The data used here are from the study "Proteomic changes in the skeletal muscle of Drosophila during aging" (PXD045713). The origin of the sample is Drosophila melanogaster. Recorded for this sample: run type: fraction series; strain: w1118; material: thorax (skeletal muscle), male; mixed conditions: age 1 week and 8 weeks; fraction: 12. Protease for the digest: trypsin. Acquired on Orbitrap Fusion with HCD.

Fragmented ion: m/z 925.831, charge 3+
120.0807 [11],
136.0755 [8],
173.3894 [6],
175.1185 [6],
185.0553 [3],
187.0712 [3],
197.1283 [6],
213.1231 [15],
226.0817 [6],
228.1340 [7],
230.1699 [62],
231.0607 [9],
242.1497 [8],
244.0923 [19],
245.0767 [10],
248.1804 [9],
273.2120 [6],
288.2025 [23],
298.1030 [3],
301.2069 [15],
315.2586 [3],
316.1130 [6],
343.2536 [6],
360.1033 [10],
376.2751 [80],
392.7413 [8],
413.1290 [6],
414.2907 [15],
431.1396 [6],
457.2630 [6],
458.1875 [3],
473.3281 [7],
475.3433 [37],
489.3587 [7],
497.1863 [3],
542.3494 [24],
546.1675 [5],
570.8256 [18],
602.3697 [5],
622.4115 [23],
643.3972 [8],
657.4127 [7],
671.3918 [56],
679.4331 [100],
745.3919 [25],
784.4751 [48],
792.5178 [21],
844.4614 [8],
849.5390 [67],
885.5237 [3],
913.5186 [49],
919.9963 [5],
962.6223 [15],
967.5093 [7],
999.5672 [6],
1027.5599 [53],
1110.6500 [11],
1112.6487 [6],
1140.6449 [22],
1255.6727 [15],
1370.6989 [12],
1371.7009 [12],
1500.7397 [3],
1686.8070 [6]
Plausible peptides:
1) [+229.1629]-ALQELENIDDEADQLGIGFVK[+229.1629] | secure, 99%
Share of listed intensity explained: 80% | Bond coverage: 17 of 20 | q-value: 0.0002 | Species: Drosophila melanogaster | Neutral mass: 2774.471 Da | Order not fixed by the main ion series: E11-Q14
Identified fragments:
ion	m/z
y1	376.28
y2	475.34
y3	622.41
y4	679.43
y5	792.52
y6	849.54
y7	962.62
b1	301.21
b2	414.29
b3	542.35
b4	671.39
b5	784.48
b6	913.52
b7	1027.56
b8	1140.64
b9	1255.67
b10	1370.70
a1	273.21
a4	643.40
a6	885.52
a7	999.57
a8	1112.65
internal AD	187.07
internal EN-H2O	226.08
internal NI	228.13
internal DD	231.06
internal LQ	242.15
internal EN	244.09
internal DE	245.08
internal DEA-H2O	298.10
internal DEA	316.11
internal DDE	360.10
internal DDEA	431.14
internal NIDD	458.19
immonium F	120.08
cleaved tag	230.17
b10 M+1	1371.70